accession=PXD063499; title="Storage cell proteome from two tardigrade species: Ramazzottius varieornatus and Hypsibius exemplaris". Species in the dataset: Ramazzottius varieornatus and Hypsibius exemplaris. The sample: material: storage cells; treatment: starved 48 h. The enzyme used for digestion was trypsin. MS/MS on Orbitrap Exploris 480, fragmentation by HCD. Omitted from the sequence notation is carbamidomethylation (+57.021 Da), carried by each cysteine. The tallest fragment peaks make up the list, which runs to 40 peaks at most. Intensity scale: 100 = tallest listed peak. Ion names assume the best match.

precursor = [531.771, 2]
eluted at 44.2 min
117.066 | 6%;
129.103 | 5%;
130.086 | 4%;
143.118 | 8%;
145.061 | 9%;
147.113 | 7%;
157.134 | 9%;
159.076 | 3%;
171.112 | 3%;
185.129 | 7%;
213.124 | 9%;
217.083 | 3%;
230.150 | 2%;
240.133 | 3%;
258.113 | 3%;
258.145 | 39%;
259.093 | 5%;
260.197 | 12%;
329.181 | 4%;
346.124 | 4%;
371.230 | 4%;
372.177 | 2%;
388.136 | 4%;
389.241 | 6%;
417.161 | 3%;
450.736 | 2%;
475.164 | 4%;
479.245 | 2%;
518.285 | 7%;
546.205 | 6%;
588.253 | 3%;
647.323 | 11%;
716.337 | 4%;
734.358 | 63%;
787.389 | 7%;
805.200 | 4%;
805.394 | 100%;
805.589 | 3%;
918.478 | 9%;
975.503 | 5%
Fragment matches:
117.066: a2
129.103: y1-H2O
130.086: y1-NH3
143.118: int(GL-CO)
145.061: b2
147.113: y1
157.134: int(LA-CO)
159.076: int(AS)
171.112: int(GL)
185.129: int(LA)
217.083: int(SE)
230.150: a3
240.133: b3-H2O
258.145: b3
259.093: int(EE)
260.197: y2
329.181: b4
346.124: int(SEE)
371.230: y3-H2O
372.177: int(EEL)
388.136: int(EEE)
389.241: y3
417.161: int(ASEE)
450.736: y8-H2O^2+
475.164: int(SEEE)
479.245: y9-H2O^2+
518.285: y4
647.323: y5
734.358: y6
787.389: y7-H2O
805.394: y7
918.478: y8
975.503: y9
Top hit: SGLASEEELK (confidence 99%)
Mods: none; Theoretical neutral mass: 1061.5241 Da; Cleavages seen: 9 of 9; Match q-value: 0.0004; Neutral mass: 1061.527 Da; Stretches of unproven order: none